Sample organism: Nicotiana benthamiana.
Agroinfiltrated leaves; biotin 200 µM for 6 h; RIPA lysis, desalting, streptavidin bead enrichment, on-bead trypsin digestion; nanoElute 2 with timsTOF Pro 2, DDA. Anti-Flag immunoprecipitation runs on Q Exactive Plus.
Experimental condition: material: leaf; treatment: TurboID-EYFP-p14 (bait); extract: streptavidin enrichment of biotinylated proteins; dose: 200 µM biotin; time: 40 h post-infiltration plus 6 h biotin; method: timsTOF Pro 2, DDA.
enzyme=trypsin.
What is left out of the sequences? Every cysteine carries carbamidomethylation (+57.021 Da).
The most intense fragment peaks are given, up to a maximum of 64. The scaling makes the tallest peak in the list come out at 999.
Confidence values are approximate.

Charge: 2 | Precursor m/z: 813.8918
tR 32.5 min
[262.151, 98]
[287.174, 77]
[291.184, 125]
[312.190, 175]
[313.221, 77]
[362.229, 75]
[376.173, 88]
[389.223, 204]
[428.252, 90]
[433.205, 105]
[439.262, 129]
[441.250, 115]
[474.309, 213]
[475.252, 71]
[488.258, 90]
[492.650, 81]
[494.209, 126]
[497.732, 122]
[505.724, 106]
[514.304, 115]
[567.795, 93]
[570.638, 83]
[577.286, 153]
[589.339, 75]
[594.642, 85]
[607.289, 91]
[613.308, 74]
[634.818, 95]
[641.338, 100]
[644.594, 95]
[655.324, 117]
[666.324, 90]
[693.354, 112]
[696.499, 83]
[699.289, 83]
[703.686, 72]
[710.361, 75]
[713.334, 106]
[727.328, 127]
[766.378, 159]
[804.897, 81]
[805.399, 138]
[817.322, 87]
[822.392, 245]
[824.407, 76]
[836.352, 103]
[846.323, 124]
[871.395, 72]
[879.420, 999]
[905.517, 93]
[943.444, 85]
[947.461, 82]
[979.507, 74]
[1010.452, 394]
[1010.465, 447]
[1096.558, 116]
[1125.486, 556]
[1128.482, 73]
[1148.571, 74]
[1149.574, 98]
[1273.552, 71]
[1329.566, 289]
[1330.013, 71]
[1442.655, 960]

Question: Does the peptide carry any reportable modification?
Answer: No.

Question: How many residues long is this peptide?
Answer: Peptide length = 16 residues.

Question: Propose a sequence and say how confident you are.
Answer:
#1 ALIGFDMGGTSTDVSR (confidence 99%)

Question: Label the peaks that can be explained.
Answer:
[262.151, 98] y2
[287.174, 77] none
[291.184, 125] none
[312.190, 175] none
[313.221, 77] none
[362.229, 75] none
[376.173, 88] none
[389.223, 204] none
[428.252, 90] none
[433.205, 105] int IGFD
[439.262, 129] none
[441.250, 115] none
[474.309, 213] none
[475.252, 71] none
[488.258, 90] none
[492.650, 81] none
[494.209, 126] none
[497.732, 122] none
[505.724, 106] y10²⁺
[514.304, 115] none
[567.795, 93] none
[570.638, 83] none
[577.286, 153] y5
[589.339, 75] none
[594.642, 85] none
[607.289, 91] none
[613.308, 74] none
[634.818, 95] none
[641.338, 100] none
[644.594, 95] none
[655.324, 117] none
[666.324, 90] none
[693.354, 112] none
[696.499, 83] none
[699.289, 83] none
[703.686, 72] none
[710.361, 75] none
[713.334, 106] none
[727.328, 127] none
[766.378, 159] none
[804.897, 81] parent-H2O²⁺
[805.399, 138] b8
[817.322, 87] none
[822.392, 245] y8
[824.407, 76] none
[836.352, 103] none
[846.323, 124] none
[871.395, 72] none
[879.420, 999] y9
[905.517, 93] none
[943.444, 85] none
[947.461, 82] none
[979.507, 74] none
[1010.452, 394] y10
[1010.465, 447] none
[1096.558, 116] none
[1125.486, 556] y11
[1128.482, 73] none
[1148.571, 74] none
[1149.574, 98] none
[1273.552, 71] none
[1329.566, 289] y13
[1330.013, 71] none
[1442.655, 960] y14

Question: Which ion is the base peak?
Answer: It is y9 at m/z 879.420: the last 9 residues (GGTSTDVSR), charge 1+.